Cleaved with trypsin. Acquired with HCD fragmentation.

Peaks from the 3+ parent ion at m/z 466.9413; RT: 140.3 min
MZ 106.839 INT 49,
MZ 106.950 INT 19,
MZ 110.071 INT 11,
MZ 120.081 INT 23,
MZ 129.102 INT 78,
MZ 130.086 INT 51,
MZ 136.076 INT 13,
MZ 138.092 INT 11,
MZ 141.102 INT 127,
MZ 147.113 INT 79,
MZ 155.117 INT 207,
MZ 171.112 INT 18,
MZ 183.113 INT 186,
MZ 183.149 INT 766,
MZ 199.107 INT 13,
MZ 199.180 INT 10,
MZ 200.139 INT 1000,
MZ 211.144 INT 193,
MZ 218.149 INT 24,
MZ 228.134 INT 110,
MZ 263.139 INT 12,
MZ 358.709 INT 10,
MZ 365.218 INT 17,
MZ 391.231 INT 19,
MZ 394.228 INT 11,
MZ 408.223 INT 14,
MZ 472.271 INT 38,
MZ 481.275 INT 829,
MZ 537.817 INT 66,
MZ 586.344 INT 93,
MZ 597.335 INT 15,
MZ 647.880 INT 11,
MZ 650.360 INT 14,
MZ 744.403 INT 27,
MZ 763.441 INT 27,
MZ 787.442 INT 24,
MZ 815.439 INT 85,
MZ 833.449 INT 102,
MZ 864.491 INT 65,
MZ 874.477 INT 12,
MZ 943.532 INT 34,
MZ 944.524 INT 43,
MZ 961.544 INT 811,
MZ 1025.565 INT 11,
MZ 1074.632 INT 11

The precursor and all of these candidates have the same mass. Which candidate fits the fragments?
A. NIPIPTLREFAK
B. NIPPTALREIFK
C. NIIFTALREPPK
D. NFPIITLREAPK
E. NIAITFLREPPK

Candidate A. Matching the b and y ions to the spectrum gives 13 for A, 5 for B, 4 for C, 1 for D and 4 for E.

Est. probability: 0.99
Marked peaks: a2+ (200.139) | y8++ (481.275) | y8+ (961.544) | int(IP-CO) (183.149) | int(IP) (211.144) | y3++ (183.113) | b2+ (228.134) | y10++ (586.344) | y1+ (147.113) | y1-H2O+ (129.102) | y9++ (537.817) | y7+ (864.491) | y1-NH3+ (130.086) | y8-NH3+ (944.524) | y8-H2O++ (472.271) | y8-H2O+ (943.532) | y6+ (763.441) | int(PTLREF) (744.403) | y2+ (218.149) | immonium F (120.081) | y10+++ (391.231) | int(PT-CO) (171.112) | y3+ (365.218) | int(PTLRE) (597.335) | y5+ (650.360) | int(PT) (199.107) | y9+ (1074.632)